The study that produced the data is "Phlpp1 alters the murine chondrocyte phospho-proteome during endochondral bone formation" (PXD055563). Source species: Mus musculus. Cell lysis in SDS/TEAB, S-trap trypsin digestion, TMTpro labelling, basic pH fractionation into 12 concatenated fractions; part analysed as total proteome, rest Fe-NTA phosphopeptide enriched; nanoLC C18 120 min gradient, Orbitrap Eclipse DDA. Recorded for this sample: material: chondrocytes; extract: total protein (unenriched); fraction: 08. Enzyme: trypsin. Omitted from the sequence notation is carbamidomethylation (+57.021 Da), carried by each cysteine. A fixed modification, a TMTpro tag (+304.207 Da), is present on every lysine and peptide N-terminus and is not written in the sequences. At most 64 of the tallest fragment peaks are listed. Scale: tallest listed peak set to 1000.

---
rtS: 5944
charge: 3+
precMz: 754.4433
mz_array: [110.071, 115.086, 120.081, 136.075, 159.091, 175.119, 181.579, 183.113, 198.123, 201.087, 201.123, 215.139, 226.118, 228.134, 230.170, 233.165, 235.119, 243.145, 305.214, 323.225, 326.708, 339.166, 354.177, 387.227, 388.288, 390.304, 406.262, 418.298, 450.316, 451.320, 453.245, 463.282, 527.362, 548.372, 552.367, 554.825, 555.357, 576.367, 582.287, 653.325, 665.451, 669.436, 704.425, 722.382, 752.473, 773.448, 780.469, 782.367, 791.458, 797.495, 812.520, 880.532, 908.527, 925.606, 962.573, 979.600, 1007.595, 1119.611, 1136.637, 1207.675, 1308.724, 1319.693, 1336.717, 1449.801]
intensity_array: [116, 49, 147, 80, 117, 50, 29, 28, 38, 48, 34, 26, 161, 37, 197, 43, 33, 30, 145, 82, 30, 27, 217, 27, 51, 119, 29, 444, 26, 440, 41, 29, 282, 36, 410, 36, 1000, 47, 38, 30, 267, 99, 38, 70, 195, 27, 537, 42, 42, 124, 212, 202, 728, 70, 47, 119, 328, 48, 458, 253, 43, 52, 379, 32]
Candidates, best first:
- LHPQQVEAELFLTK (confidence 99%)
PTMs: only the fixed ones; Error: +0.2 ppm; Backbone bonds with an ion: 13 of 13; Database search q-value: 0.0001; From protein: Collagenase 3 (Mmp13, P33435); Observed mass: 2260.308 Da; Residues whose order the peaks leave open: none
Peak labels: 555.357: b2; 908.527: b5; 780.469: b4; 1136.637: b7; 418.298: b1; 451.320: y1; 552.367: y2; 1336.717: b9; 1007.595: b6; 527.362: a2; 665.451: y3; 1207.675: b8; 354.177: internal PQQ; 812.520: y4; 880.532: a5; 752.473: a4; 226.118: internal PQ; 120.081: immonium F; 305.214: whole tag; 390.304: a1; 979.600: a6; 110.071: immonium H; 925.606: y5; 1319.693: b9-NH3; 201.087: internal EA; 1119.611: b7-NH3; 1308.724: a9; 453.245: internal PQQV; 198.123: internal PQ-CO; 582.287: internal PQQVE; 228.134: internal QV; 235.119: internal HP; 1449.801: b10; 653.325: internal PQQVEA; 326.708: b3²⁺; 215.139: internal LT